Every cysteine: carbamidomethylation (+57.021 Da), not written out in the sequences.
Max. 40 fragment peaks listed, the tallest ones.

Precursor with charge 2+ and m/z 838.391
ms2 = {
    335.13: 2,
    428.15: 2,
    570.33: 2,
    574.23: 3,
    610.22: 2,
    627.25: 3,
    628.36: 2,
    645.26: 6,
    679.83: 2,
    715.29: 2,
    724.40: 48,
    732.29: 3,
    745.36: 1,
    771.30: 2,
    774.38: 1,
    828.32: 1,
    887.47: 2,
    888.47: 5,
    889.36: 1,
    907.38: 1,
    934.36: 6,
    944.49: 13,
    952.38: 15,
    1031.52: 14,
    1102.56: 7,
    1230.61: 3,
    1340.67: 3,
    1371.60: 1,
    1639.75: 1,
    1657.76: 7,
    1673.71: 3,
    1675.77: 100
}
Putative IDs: {"EGMQQASGYPGGPIQR": 0.99}
Modifications: none; Elemental formula: C70H110N22O24S; Calculated mass: 1674.7784 Da; Explained intensity: 89%; Bond coverage: 9 of 15; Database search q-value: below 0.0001; Source protein: Vacuolar protein sorting-associated protein 35 (PDIGIT_LOCUS13232, A0A9W4URE9); Organism: Periconia digitata
Fragment matches:
428.15 b4-18
570.33 y5
574.23 b5
627.25 b6-18
645.26 b6
679.83 y13(2+)
724.40 y7
732.29 b7
745.36 y14(2+)
771.30 b8-18
887.47 y8
934.36 b9-18
944.49 y9
952.38 b9
1031.52 y10
1102.56 y11
1230.61 y12
1340.67 y13-18
1675.77 parent

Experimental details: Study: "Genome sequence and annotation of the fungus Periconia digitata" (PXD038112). The sample is from Periconia digitata. Conditions of this sample: strain: Y3 (CNCM I-4278); material: mycelium. The protein sample was treated with trypsin for digestion. Recorded on timsTOF Pro.